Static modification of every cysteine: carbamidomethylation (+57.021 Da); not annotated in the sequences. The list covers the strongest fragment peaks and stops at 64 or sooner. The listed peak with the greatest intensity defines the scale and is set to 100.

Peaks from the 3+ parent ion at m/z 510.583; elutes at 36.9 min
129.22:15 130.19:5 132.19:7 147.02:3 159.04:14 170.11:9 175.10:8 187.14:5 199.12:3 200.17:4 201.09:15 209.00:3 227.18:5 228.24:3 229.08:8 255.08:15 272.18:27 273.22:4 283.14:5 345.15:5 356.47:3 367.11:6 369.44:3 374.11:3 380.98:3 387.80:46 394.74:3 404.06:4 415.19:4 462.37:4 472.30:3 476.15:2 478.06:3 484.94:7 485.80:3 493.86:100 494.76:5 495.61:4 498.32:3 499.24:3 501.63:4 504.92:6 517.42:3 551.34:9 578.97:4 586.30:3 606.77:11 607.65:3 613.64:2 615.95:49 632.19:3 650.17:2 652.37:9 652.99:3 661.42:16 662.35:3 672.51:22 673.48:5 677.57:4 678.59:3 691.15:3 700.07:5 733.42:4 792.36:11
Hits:
#1 WIEDPDGTRDAVR 0.99
Monoisotopic mass: 1528.7270 Da
Intensity explained: 52%
Bond coverage: 7 of 12
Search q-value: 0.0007
What each peak is:
159.04  imm. W
175.10  y1
272.18  a2
345.15  y3
387.80  y7++
493.86  y9++
551.34  y10++
606.77  y11-H2O++
615.95  y11++
672.51  y12++

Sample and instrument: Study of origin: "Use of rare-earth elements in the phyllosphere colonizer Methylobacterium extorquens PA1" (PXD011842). The specimen is from Methylorubrum extorquens PA1. Experimental condition: strain: PA1; material: bacterial cells; setting: in planta (Arabidopsis thaliana phyllosphere). Enzyme used for proteolysis: trypsin. The instrument was Orbitrap Fusion, and the fragmentation method was HCD. Fragment masses are of low resolution, good to about 0.5 m/z.